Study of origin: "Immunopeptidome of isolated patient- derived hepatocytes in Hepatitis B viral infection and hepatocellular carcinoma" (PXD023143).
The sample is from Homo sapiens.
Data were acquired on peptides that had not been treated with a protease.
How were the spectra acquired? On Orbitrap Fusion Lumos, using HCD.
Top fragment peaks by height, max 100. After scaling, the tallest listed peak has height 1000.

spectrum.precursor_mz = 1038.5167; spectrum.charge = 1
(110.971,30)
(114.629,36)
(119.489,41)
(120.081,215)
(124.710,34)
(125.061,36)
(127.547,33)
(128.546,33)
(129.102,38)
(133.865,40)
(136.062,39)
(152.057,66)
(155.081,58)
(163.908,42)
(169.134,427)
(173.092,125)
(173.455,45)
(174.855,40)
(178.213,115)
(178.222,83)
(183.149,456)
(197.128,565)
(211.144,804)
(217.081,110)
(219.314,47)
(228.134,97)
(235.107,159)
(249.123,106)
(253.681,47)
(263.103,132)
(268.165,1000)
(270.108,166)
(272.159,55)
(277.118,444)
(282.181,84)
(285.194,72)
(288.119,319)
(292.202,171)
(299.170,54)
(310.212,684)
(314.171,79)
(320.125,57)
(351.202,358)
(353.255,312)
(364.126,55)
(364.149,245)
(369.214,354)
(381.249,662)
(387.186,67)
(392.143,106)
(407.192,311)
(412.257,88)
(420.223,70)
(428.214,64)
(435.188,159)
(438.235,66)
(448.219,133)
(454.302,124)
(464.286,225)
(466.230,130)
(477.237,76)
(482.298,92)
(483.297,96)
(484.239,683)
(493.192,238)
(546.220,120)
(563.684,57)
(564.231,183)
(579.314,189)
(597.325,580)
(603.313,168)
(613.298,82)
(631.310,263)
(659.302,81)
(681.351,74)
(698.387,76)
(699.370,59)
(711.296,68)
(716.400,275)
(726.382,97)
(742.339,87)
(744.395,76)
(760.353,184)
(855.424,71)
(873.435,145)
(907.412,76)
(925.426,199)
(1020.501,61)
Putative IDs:
1. LPVATDFEF	0.99
Mods: none | Precursor error: +2.4 ppm | Intensity explained: 62% | Bond coverage: 8 of 8 | Protein: Constitutive coactivator of peroxisome proliferator-activated receptor gamma (FAM120B, Q96EK7) | Location: 532-540 | Taxon: Homo sapiens | Neutral mass: 1037.509 Da | Stretches of unproven order: none
Identified fragments: y8 (925.43); b2 (211.14); b3 (310.21); b4 (381.25); b5 (482.30); b6 (597.33); b7 (744.40); b8 (873.44); y2-H2O (277.12); y6-H2O (711.30); y8-H2O (907.41); b5-H2O (464.29); b6-H2O (579.31); b7-H2O (726.38); b8-H2O (855.42); a2 (183.15); a4 (353.26); a5 (454.30); a7 (716.40); parent-H2O (1020.50); PVA internal (268.17); ATD-H2O internal (270.11); VAT internal (272.16); ATD internal (288.12); TDF internal (364.15); PVAT internal (369.21); VATD internal (387.19); DFE internal (392.14); ATDF internal (435.19); PVATD internal (484.24); TDFE internal (493.19); PVATDF internal (631.31); immonium F (120.08)